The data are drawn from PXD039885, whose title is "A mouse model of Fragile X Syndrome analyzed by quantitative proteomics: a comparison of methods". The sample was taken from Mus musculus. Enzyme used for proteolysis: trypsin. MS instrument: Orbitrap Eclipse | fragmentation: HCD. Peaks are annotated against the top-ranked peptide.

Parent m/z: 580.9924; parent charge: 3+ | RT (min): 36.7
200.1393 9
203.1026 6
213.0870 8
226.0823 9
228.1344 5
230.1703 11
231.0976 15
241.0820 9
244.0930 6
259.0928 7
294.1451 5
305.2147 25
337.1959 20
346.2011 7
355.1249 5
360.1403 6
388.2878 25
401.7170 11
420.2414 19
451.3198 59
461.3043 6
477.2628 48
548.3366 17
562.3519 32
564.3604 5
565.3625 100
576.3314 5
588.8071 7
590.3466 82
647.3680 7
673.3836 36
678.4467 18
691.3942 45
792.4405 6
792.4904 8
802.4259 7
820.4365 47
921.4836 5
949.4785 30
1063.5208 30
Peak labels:
y1	451.3198
y2	565.3625
y3	678.4467
y4	792.4904
b1	420.2414
b6	949.4785
b7	1063.5208
y2-NH3	548.3366
a6	921.4836
tag ion	305.2147
ID: [TMTpro]-DVVDESNINK[TMTpro]
Conf.: moderate
Alternatives: [TMTpro]-DVVDSENINK[TMTpro] [very low]
These differ by one swap of neighbours.
Observed mass: 1739.955 Da